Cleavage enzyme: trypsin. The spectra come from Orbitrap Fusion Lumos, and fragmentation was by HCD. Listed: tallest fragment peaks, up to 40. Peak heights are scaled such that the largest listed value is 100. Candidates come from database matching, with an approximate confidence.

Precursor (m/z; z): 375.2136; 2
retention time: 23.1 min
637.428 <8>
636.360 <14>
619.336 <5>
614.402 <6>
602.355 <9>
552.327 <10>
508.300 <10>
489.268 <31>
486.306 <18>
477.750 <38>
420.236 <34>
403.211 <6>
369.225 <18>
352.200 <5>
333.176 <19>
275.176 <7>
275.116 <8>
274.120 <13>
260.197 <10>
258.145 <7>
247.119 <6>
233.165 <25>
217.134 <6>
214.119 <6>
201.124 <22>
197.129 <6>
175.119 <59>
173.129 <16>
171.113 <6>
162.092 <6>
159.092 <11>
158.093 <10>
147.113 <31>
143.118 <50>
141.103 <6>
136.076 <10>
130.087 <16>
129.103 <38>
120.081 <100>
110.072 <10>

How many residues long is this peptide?
Peptide length = 7 residues.

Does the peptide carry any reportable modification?
No.

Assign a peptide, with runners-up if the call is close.
FLGVGEK - near certain, 98%

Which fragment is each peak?
ion	m/z
imm(F)	120.081
y1-H2O	129.103
y1-NH3	130.087
y1	147.113
internal-GVG	214.119
a2	233.165
y2-H2O	258.145
y3	333.176
y5	489.268
y6	602.355

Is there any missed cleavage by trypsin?
No missed cleavages.

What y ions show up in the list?
y1, y3, y5 and y6.

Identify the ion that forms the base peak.
m/z 120.081 is identified as imm(F), representing the immonium ion of phenylalanine.

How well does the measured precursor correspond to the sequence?
With a calculated m/z of 375.2132, the error comes to +0.9 ppm.